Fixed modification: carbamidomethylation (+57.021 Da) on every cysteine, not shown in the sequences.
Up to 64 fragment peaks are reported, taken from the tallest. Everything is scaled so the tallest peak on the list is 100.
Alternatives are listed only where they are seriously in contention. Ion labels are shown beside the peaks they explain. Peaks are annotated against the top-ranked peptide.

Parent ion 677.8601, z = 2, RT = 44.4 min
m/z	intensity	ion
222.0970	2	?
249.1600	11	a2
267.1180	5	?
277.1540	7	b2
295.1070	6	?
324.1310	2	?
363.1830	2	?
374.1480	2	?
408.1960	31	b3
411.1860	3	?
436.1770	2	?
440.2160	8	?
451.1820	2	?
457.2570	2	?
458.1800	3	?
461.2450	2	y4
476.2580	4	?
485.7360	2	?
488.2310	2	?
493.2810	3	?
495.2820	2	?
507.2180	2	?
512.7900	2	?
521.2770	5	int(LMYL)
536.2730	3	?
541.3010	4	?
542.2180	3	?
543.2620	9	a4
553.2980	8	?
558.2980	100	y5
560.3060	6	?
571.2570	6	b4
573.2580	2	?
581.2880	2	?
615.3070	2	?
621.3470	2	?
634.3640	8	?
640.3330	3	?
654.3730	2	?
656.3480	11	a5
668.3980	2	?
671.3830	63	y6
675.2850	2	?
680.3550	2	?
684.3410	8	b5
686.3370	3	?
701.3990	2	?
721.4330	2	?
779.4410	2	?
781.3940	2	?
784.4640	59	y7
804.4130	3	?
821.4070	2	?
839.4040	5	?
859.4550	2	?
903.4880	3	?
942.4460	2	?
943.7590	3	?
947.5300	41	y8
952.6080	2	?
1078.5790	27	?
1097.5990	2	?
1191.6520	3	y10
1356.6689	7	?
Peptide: YLMYLIPNATR
P(correct): 0.99
PTMs: none
Mass error: -4.3 ppm
Intensity explained: 68%
Bond coverage: 7 of 10
Protein: Pseudouridine synthase (SAMN05444388_10430, A0A1M5M353)
Position in protein: 35-45
Protein's organism: Flavobacterium johnsoniae
Neutral mass: 1353.706 Da
Residues the ladder does not order: N8-R11

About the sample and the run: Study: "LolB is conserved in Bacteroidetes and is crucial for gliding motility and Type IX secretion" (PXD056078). This one is from Flavobacterium johnsoniae. Proteins were cut into peptides with trypsin. Spectra were acquired on timsTOF Pro.